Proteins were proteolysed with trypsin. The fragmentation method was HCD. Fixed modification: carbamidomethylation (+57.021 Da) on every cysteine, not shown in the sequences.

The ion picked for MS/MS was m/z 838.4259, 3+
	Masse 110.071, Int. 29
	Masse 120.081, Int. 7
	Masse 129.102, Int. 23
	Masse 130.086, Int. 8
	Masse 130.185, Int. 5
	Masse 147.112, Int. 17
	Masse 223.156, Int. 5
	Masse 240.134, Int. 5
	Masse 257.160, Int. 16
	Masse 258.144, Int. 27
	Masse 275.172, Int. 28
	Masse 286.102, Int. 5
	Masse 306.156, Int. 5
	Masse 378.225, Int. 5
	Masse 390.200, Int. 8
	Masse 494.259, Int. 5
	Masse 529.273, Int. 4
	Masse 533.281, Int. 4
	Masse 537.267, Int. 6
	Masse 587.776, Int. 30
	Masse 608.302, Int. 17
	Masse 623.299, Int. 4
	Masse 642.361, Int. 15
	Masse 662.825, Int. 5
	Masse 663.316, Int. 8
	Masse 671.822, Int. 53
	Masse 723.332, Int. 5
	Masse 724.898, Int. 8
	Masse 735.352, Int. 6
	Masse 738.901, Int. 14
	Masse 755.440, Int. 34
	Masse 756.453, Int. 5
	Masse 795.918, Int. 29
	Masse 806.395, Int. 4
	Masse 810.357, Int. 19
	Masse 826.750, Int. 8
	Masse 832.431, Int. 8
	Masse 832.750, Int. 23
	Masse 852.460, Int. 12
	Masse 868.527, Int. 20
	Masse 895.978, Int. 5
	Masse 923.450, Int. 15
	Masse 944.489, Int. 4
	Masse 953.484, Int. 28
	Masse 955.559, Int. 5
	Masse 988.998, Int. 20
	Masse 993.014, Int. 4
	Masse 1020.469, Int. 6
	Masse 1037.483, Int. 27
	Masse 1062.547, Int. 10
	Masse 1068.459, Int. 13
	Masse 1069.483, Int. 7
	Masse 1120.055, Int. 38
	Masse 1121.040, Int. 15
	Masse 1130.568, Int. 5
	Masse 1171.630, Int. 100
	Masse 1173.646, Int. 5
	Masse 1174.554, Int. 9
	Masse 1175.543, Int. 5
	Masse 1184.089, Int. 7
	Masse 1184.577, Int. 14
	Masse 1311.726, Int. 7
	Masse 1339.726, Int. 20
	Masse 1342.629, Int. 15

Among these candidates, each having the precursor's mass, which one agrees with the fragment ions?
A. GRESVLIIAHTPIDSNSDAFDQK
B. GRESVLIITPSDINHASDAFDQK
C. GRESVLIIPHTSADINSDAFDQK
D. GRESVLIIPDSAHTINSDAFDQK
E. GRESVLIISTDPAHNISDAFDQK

Selected: E, GRESVLIISTDPAHNISDAFDQK. Matched ions (b and y): 20 for A, 21 for B, 22 for C, 22 for D and 32 for E.

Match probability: 0.99
Peaks accounted for: 110.071 immonium H; 120.081 immonium F; 129.102 y_1-H2O+; 130.086 y_1-NH3+; 147.112 y_1+; 257.160 y_2-H2O+; 258.144 y_2-NH3+; 275.172 y_2+; 306.156 internal PAH; 378.225 b_7++; 390.200 y_3+; 529.273 b_5+; 533.281 internal PAHNI; 537.267 y_4+; 587.776 y_10++; 608.302 y_5+; 623.299 y_11++; 642.361 b_6+; 662.825 y_12-H2O++; 663.316 y_12-NH3++; 671.822 y_12++; 723.332 y_6+; 738.901 b_14++; 755.440 b_7+; 795.918 b_15++; 810.357 y_7+; 832.431 prec-H2O+++; 832.750 prec-NH3+++; 852.460 b_16++; 868.527 b_8+; 895.978 b_17++; 923.450 y_8+; 944.489 b_18-H2O++; 953.484 b_18++; 955.559 b_9+; 988.998 b_19++; 993.014 y_18++; 1020.469 y_9-NH3+; 1037.483 y_9+; 1062.547 b_20++; 1120.055 b_21++; 1171.630 b_11+; 1174.554 y_10+; 1184.089 b_22++; 1311.726 a_13+; 1339.726 b_13+; 1342.629 y_12+